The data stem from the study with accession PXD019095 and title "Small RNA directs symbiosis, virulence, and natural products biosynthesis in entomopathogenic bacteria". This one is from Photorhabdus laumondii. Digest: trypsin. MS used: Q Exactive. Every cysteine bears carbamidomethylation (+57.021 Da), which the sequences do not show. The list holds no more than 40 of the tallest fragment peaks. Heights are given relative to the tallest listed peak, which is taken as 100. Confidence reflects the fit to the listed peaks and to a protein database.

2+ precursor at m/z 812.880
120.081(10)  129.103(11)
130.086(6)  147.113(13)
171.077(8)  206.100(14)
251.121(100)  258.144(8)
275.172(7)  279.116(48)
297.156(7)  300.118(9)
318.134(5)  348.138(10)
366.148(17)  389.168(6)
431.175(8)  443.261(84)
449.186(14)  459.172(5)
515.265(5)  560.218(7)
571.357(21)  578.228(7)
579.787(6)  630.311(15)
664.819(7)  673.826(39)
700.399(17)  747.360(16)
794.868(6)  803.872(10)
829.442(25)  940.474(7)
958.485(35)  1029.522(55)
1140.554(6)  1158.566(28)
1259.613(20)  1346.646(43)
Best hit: MFSTEAEEEKPAQK [99%]
Elemental formula: C69H109N17O26S
Intensity explained: 95%
Bonds covered: 12 of 13
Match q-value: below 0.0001
Protein match: Ribonuclease E (rne, A0A6L9JLK5)
Location: 576-589
Order taken from the database: P11-A12
Assigned peaks:
120.081,imm F
129.103,y(1)-H2O
130.086,y(1)-NH3
147.113,y(1)
251.121,a(2)
258.144,y(2)-NH3
275.172,y(2)
279.116,b(2)
297.156,PAQ internal
300.118,STE-H2O internal
318.134,STE internal
348.138,b(3)-H2O
366.148,b(3)
389.168,STEA internal
431.175,TEAE internal
443.261,y(4)
449.186,b(4)-H2O
459.172,EAEE internal
515.265,y(9)^2
571.357,y(5)
578.228,b(5)-H2O
579.787,y(10)^2
630.311,y(11)^2
664.819,y(12)-H2O^2
673.826,y(12)^2
700.399,y(6)
747.360,y(13)^2
803.872,precursor-H2O^2
829.442,y(7)
940.474,y(8)-H2O
958.485,y(8)
1029.522,y(9)
1140.554,y(10)-H2O
1158.566,y(10)
1259.613,y(11)
1346.646,y(12)